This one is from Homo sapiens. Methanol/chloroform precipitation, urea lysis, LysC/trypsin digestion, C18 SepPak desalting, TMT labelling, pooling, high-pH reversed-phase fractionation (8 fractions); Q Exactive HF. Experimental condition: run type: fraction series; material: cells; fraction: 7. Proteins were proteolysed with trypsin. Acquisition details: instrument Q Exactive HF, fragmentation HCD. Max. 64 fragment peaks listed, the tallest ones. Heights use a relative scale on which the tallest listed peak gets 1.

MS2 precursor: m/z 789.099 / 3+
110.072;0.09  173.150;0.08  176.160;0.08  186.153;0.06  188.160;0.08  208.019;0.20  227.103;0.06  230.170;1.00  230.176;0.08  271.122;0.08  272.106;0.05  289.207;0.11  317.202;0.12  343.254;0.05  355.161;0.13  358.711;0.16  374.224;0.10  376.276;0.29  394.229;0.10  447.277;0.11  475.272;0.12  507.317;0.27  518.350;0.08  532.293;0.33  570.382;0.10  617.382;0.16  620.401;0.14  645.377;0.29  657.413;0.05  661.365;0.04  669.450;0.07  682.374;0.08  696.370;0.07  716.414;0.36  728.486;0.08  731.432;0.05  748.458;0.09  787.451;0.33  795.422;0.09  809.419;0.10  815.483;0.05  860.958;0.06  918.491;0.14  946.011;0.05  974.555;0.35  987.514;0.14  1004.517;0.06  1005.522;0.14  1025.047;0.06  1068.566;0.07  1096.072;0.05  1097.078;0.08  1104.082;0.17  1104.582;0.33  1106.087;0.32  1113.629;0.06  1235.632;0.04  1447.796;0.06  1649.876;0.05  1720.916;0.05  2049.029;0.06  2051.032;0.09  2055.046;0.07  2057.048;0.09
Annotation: 230.170: cleaved tag, 716.414: b6, 974.555: y6, 1104.582: b10, 532.293: b4, 787.451: b7, 376.276: y1, 645.377: b5, 507.317: y2, 617.382: a5, 620.401: y3, 918.491: b8, 1005.522: b9, 987.514: b9-H2O, 355.161: PEQ internal, 475.272: b3, 317.202: b1, 447.277: a3, 289.207: a1, 809.419: b14++, 374.224: b2, 748.458: y4, 696.370: b12++, 1113.629: y7-NH3, 860.958: y13++, 1447.796: y10, 227.103: PE internal, 1025.047: y17++, 731.432: y4-NH3, 1720.916: y13, 946.011: y15++, 1649.876: y12, 1235.632: b11
Putative IDs:
- [+229.1629]-SGTGIAAMSVMRPEQIMK[+229.1629] [almost certain, 99%]
Mods: a TMT 6/10/11-plex tag on the N-terminus and a TMT 6/10/11-plex tag on K18; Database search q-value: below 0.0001; Protein's organism: Homo sapiens; Neutral mass: 2364.275 Da; Stretches of unproven order: P13-E14